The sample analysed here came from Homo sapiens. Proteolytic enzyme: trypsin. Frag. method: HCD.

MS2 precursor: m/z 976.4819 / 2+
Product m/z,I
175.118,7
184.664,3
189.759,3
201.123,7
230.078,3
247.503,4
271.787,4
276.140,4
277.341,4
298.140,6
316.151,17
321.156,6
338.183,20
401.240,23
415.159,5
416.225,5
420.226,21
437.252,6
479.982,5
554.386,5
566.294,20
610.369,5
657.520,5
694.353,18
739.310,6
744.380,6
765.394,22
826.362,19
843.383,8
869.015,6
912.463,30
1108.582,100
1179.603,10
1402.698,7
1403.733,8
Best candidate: VTDINDNAPVFAQEVYR picked at isotope +1
Confidence: 90%
PTMs: none | Chemical formula: C86H131N23O29 | Bonds covered: 11 of 16 | From protein: Protocadherin Fat 3 (FAT3, Q8TDW7) | Organism: Homo sapiens | Order taken from the database: V1-T2, I4-N7, P9-V10
Annotation:
1108.58: y9
912.46: y7
765.39: y6
420.23: y3-NH3
566.29: y4
338.18: y2
826.36: b8-NH3
694.35: y5
316.15: b3
1179.60: y10
843.38: b8
201.12: b2
175.12: y1
321.16: y2-NH3
437.25: y3
298.14: b3-H2O
415.16: NDNA internal
230.08: ND internal